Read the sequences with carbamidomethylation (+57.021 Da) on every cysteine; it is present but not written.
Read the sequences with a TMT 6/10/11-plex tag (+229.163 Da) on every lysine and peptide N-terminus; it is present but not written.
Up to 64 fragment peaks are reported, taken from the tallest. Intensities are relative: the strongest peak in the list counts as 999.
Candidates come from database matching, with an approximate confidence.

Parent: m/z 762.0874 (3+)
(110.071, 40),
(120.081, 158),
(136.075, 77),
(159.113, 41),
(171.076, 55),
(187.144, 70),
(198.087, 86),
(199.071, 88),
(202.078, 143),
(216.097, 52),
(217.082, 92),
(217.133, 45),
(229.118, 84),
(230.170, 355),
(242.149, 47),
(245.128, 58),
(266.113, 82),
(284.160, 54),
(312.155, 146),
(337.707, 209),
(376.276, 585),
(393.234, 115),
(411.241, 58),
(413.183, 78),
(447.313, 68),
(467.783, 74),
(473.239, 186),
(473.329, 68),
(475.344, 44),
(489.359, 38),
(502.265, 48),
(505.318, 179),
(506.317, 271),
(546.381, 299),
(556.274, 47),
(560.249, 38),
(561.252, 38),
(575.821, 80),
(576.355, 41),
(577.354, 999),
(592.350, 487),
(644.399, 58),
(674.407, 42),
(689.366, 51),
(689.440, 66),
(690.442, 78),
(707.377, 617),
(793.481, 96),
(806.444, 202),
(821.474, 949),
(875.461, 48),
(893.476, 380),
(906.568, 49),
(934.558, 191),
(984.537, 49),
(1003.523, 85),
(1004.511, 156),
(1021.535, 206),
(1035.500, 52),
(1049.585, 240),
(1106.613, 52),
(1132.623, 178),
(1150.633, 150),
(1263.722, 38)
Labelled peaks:
ion	m/z
y1	376.276
y2	505.318
y3	592.350
y4	707.377
y5	806.444
y6	893.476
y7	1021.535
b1	393.234
b2	506.317
b3	577.354
b4	674.407
b5	821.474
b6	934.558
b7	1049.585
b8	1150.633
b9	1263.722
y4-H2O	689.366
y6-H2O	875.461
y7-H2O	1003.523
y7-NH3	1004.511
y7-H2O++	502.265
b8-H2O	1132.623
a5	793.481
a6	906.568
int QS-H2O	198.087
int DT-H2O	199.071
int QS	216.097
int DT	217.082
int PF-CO	217.133
int ID	229.118
int IQ	242.149
int PF	245.128
int PFID	473.239
immonium F	120.081
immonium Y	136.075
whole tag	230.170
Sequences that fit:
  YIAPFIDTIQSVDSEK: 99%
PTMs: only the fixed ones; Chemical formula: C99[13C]8H168N20[15N]2O32; Theoretical neutral mass: 2283.2404 Da; Precursor error: -0.0 ppm; Share of listed intensity explained: 78%; Cleavages seen: 15 of 15; From protein: Pyridoxal phosphate homeostasis protein (EG352_01900, A0AAD0YSU6); Neutral mass: 2283.240 Da; Order taken from the database: none

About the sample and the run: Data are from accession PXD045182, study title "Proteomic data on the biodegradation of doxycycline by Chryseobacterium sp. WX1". The origin of the sample is Chryseobacterium sp. P567. Conditions of this sample: strain: WX1; material: cells; time: 24 h; medium: doxycycline degradation medium. The digestion used trypsin. Acquisition details: instrument Orbitrap Exploris 480, fragmentation HCD.